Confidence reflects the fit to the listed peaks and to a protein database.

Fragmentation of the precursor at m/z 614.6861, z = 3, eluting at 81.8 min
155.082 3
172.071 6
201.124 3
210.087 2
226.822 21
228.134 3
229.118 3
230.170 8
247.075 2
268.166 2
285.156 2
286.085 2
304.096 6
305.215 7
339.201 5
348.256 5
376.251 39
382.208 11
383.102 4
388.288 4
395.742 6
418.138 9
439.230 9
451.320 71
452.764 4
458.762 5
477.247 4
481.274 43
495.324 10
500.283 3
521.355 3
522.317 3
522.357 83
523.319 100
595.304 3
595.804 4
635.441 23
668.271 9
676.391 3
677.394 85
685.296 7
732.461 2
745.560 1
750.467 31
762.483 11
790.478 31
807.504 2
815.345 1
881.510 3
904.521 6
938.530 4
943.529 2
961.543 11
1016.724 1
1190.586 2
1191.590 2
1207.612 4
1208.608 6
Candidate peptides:
1. (+304.21)-AFPGLNGMDLAK(+304.21) [99%]
Modified residues: a TMTpro tag on the N-terminus and a TMTpro tag on K12
Elemental formula: C71[13C]14H138N16[15N]4O22S
Explained intensity: 79%
Cleavages seen: 10 of 11
Residues whose order the peaks leave open: P3-G4
Fragment matches: 155.082 [int. PG]; 172.071 [int. NG]; 201.124 [int. DL-28]; 228.134 [int. LN]; 229.118 [int. DL]; 247.075 [int. MD]; 268.166 [int. PGL]; 285.156 [int. GLN]; 304.096 [int. GMD]; 305.215 [intact tag]; 348.256 [a1]; 376.251 [b1]; 382.208 [int. PGLN]; 418.138 [int. NGMD]; 439.230 [int. PGLNG]; 451.320 [y1]; 495.324 [a2]; 522.357 [y2]; 523.319 [b2]; 635.441 [y3]; 677.394 [b4]; 732.461 [y4-18]; 750.467 [y4]; 762.483 [a5]; 790.478 [b5]; 881.510 [y5]; 904.521 [b6]; 938.530 [y6]; 943.529 [b7-18]; 961.543 [b7]; 1190.586 [b9-17]; 1191.590 [b9-17 13C]; 1207.612 [b9]

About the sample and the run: The digestion used trypsin. The spectra were recorded on Orbitrap Fusion Lumos.